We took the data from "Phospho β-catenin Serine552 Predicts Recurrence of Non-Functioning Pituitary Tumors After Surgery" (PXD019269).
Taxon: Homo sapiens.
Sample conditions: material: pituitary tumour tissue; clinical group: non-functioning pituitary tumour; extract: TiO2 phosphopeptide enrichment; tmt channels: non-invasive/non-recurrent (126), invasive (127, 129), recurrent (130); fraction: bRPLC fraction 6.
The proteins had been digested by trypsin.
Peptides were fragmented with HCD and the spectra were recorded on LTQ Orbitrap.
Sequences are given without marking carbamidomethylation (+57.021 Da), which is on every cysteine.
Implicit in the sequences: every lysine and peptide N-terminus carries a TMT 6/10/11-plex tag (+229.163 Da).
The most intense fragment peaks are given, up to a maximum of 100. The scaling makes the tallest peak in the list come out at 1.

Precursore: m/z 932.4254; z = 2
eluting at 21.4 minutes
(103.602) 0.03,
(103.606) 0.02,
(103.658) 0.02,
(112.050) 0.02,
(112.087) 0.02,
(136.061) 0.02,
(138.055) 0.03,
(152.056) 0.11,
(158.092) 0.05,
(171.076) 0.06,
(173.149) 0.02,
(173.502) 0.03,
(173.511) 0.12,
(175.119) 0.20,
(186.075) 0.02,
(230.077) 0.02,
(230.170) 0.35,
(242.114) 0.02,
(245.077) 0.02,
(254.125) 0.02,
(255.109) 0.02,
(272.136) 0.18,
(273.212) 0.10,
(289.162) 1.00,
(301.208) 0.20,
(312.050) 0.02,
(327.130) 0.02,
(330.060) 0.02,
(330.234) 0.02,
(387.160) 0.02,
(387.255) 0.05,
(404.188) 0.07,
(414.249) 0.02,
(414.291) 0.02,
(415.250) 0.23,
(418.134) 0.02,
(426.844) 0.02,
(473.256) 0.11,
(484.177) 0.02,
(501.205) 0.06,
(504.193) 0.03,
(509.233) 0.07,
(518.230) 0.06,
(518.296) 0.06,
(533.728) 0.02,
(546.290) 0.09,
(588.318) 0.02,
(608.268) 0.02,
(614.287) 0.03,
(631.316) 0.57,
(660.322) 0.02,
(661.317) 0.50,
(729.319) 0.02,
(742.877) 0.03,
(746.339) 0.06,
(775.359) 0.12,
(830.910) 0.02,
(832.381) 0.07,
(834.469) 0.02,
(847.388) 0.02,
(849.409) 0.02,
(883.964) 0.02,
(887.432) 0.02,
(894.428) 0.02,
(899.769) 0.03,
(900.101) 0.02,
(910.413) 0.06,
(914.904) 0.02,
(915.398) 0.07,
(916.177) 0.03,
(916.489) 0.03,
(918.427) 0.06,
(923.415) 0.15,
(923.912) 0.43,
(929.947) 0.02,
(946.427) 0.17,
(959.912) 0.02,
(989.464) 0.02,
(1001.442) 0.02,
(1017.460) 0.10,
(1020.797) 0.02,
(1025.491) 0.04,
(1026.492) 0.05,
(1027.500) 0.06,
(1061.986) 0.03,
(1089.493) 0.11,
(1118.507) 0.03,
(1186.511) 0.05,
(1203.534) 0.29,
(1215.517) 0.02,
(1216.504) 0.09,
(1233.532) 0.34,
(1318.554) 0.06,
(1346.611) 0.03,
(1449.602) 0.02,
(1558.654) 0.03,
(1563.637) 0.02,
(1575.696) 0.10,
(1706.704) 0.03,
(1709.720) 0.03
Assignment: ANMDNGNATDINDNR - firm, 99%
Molecular formula: C69[13C]4H119N24[15N]O30S | Theoretical neutral mass: 1862.8380 Da | Cleavages seen: 14 of 14 | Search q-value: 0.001 | From protein: Kinesin heavy chain isoform 5A (KIF5A, Q12840) | Residues: 993-1007 | Protein's organism: Homo sapiens | Neutral mass: 1862.836 Da
What each peak is: {"y1 +R": 175.12, "y2 +N": 289.16, "y3 +D": 404.19, "y4 +N": 518.23, "y5 +I": 631.32, "y6 +D": 746.34, "y7 +T": 847.39, "y8 +A": 918.43, "y10 +GN": 1089.49, "y11 +N": 1203.53, "y12 +D": 1318.55, "y13 +M": 1449.60, "y14 +N": 1563.64, "b1 +A": 301.21, "b2 +N": 415.25, "b3 +M": 546.29, "b4 +D": 661.32, "b5 +N": 775.36, "b6 +G": 832.38, "b7 +N": 946.43, "b8 +A": 1017.46, "b9 +T": 1118.51, "b10 +D": 1233.53, "b11 +I": 1346.61, "b13 +ND": 1575.70, "y1-NH3": 158.09, "y2-NH3": 272.14, "y3-NH3": 387.16, "y4-NH3": 501.21, "y5-NH3": 614.29, "y6-NH3": 729.32, "y11-NH3": 1186.51, "b10-H2O": 1215.52, "b10-NH3": 1216.50, "b13-NH3": 1558.65, "a1": 273.21, "a2": 387.26, "a3": 518.30, "a8": 989.46, "precursor-H2O^2": 923.42, "precursor-NH3^2": 923.91, "int. DN": 230.08, "immonium R-NH3": 112.09, "intact tag": 230.17}